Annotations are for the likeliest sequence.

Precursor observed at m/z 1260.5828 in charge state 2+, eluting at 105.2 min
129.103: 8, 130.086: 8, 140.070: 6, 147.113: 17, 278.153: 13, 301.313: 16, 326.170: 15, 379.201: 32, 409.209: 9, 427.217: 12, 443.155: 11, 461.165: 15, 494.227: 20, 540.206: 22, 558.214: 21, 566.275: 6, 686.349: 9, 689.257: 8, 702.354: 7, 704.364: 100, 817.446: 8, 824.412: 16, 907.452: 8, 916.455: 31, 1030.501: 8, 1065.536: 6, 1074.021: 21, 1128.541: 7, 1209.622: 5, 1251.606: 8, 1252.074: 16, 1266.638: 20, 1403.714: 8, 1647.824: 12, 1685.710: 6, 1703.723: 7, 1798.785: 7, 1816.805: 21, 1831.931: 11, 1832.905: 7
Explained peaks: 704.364 is y6, 379.201 is y3, 916.455 is y17++, 540.206 is b5-H2O, 1074.021 is y20++, 1816.805 is b17, 558.214 is b5, 494.227 is y4, 1266.638 is y12, 147.113 is y1, 1252.074 is p-NH3++, 824.412 is y15++, 326.170 is PLD internal, 461.165 is b4, 278.153 is y2, 427.217 is PLDT internal, 1647.824 is y15, 443.155 is b4-H2O, 1831.931 is y17, 686.349 is y6-H2O, 1030.501 is y19++, 817.446 is y7, 1403.714 is y13, 689.257 is b6, 130.086 is y1-NH3, 907.452 is y17-H2O++, 129.103 is y1-H2O, 1798.785 is b17-H2O, 1703.723 is b16, 702.354 is y13++, 566.275 is PSPFH internal, 1685.710 is b16-H2O, 1209.622 is y11
ID: [Gln->pyro-Glu]-QFDSPMPSPFHGGSFTLPLDTMK
Certainty: secure, 99%
Modified residues: cyclisation to pyroglutamate on the N-terminus
Chemical formula: C115H166N26O34S2
Calculated monoisotopic mass: 2519.1501 Da
Cleavages seen: 14 of 22
Source protein: Microtubule-associated protein 2 (Map2, P20357)
Location: 306-328
Observed mass: 2519.151 Da
Order taken from the database: Q1-D3, P7-S8, P9-F10, G13-T16, P18-L19

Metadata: Source species: Mus musculus. Recorded for this sample: strain: C57BL/10J; extract: SDS lysate, MED FASP LysC and trypsin digest. The proteins underwent trypsin digestion. Instrument = Q Exactive HF; fragmentation = HCD.